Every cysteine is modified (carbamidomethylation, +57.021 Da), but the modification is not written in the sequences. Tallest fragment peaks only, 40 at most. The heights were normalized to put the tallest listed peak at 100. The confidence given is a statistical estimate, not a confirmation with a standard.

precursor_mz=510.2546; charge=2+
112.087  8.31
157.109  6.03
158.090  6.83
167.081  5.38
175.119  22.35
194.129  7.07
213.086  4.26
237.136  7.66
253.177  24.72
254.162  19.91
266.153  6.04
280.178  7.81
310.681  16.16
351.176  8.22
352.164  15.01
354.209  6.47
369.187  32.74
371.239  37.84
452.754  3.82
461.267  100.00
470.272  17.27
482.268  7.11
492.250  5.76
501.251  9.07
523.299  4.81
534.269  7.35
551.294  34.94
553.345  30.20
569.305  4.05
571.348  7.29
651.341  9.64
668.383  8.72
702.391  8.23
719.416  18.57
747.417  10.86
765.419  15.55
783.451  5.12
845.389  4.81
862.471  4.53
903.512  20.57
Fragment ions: Imm-R-NH3 at 112.09, y1-H2O at 157.11, y1-NH3 at 158.09, y1 at 175.12, int PD at 213.09, b2-NH3 at 237.14, b2 at 254.16, b3-H2O at 351.18, b3-NH3 at 352.16, y3-NH3 at 354.21, b3 at 369.19, y3 at 371.24, parent-H3PO4^2 at 461.27, b4 at 482.27, parent-H2O^2 at 501.25, b5-H3PO4 at 551.29, y5-H3PO4 at 553.35, b7-H3PO4 at 747.42, y7-H3PO4 at 765.42, b7 at 845.39
Matches:
- RPDLS[+79.9663]PVR (prob. 0.99)
Molecular formula: C40H71N14O15P
Theoretical neutral mass: 1018.4961 Da
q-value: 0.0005
Neutral mass: 1018.495 Da
Order taken from the database: R1-P2, P6-V7

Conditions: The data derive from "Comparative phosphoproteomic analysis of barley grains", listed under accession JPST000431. Conditions of this sample: organism: Hordeum vulgare; material: seed embryo; extract: phosphopeptide enrichment (HAMMOC). Digested with trypsin. Spectra from TripleTOF 5600.